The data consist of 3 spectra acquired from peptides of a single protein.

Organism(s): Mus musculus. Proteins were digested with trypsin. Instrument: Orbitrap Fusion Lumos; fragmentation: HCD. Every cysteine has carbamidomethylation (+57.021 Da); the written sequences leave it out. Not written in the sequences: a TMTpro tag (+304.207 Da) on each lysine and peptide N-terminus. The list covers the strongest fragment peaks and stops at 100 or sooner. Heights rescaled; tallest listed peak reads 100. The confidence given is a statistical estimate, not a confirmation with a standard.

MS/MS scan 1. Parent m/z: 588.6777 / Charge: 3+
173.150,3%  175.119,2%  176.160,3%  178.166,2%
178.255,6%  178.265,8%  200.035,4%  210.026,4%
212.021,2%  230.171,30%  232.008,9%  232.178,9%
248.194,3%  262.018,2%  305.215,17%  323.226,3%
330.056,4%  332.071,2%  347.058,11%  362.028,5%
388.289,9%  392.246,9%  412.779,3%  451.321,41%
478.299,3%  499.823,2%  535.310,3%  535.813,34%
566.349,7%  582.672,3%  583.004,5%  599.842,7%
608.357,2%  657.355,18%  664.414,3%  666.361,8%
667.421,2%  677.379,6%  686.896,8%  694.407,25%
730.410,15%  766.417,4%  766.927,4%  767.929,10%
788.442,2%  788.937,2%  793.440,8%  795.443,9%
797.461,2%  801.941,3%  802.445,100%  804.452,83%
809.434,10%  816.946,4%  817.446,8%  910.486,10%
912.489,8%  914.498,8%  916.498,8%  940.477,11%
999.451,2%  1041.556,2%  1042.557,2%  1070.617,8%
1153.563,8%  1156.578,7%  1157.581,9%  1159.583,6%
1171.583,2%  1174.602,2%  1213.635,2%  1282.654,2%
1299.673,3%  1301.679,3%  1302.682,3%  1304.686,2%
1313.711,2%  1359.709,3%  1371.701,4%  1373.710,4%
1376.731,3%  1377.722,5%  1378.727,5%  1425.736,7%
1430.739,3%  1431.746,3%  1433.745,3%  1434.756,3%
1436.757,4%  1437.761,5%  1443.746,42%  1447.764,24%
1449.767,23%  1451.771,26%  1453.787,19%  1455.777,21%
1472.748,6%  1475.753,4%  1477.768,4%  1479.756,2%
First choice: SKMDQDK
Probability: 99%
Explained peaks: y1 451.321; b4++ 535.813; y3 694.407; b6++ 657.355; whole tag 305.215; y5 940.477; y4 809.434; b1 392.246; b4 1070.617; y6++ 686.896; y2 566.349; b5++ 599.842; y3-NH3 677.379; p-NH3+++ 583.004; b3++ 478.299; p-H2O+++ 582.672; b2++ 412.779; b6 1313.711

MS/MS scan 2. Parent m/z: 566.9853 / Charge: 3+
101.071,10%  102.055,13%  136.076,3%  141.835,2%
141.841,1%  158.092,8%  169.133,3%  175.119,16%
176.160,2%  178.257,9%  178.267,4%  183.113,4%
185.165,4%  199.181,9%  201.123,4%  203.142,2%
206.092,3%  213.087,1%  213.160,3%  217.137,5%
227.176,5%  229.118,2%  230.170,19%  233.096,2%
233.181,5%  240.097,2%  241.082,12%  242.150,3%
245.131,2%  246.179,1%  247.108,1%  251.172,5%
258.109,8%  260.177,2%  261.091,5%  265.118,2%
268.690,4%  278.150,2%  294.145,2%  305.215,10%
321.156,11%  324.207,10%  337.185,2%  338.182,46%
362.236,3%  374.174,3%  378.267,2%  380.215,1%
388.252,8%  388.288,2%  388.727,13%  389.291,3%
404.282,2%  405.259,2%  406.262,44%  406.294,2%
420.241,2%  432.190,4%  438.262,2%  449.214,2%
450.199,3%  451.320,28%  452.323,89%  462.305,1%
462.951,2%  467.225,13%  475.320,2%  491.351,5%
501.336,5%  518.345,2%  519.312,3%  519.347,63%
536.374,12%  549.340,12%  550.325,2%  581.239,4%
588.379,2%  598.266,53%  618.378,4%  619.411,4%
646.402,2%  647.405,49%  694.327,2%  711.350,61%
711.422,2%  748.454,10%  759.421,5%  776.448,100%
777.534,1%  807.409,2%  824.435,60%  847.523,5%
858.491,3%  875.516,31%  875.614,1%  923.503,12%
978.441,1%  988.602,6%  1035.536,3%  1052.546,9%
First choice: TLQEVLIMEYR
Probability: 99%
Explained peaks: b4 776.448; b2 519.347; y5 711.350; y6 824.435; y4 598.266; b3 647.405; y2 338.182; b1 406.262; b5 875.516; y1 175.119; y3 467.225; Imm-E 102.055; y7 923.503; y2-NH3 321.156; Imm-Q 101.071; a4 748.454; whole tag 305.215; internal LI-CO 199.181; y8 1052.546; y1-NH3 158.092; internal QE 258.109; b6 988.602; internal ME 261.091; a2 491.351; b2-H2O 501.336; internal IM-CO 217.137; internal LI 227.176; b4-NH3 759.421; a5 847.523; y4-NH3 581.239; a3 619.411; internal VL-CO 185.165; internal EV-CO 201.123; Imm-Y 136.076; b5-NH3 858.491; internal LQ 242.150; internal IME 374.174; y3-NH3 450.199; internal VL 213.160; y5-NH3 694.327; internal IM 245.131; a1 378.267; internal QE-H2O 240.097; y3-H2O 449.214; internal ME-CO 233.096; internal EV 229.118; y6-NH3 807.409

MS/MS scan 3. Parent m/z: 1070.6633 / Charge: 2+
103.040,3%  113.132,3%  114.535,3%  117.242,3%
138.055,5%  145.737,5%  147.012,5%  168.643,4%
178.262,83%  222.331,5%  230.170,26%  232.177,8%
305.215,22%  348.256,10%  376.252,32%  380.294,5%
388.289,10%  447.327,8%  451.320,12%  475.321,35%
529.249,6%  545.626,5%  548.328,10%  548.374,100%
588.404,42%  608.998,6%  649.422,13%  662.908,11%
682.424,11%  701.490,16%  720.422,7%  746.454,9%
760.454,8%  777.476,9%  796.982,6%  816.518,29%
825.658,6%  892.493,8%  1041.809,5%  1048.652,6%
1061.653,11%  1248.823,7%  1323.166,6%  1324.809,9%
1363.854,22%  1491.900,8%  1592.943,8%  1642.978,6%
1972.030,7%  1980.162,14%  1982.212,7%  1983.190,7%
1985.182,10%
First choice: AVLIDKDQTPK
Probability: 99%
Explained peaks: y2 548.374; b3 588.404; b2 475.321; b1 376.252; b5 816.518; b7 1363.854; whole tag 305.215; b4 701.490; y3 649.422; y1 451.320; y6++ 662.908; b7++ 682.424; p-H2O++ 1061.653; a1 348.256; y6 1324.809; y4 777.476; b8++ 746.454; b8 1491.900; b9 1592.943; y4-NH3 760.454; a2 447.327; b6 1248.823; y7++ 720.422; b9++ 796.982

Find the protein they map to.
3-hydroxyisobutyryl-CoA hydrolase, mitochondrial (Hibch, Q8QZS1).

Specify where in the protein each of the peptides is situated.
SKMDQDK (250-256), TLQEVLIMEYR (320-330), AVLIDKDQTPK (347-357).

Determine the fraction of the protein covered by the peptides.
8% (29 of 385 residues).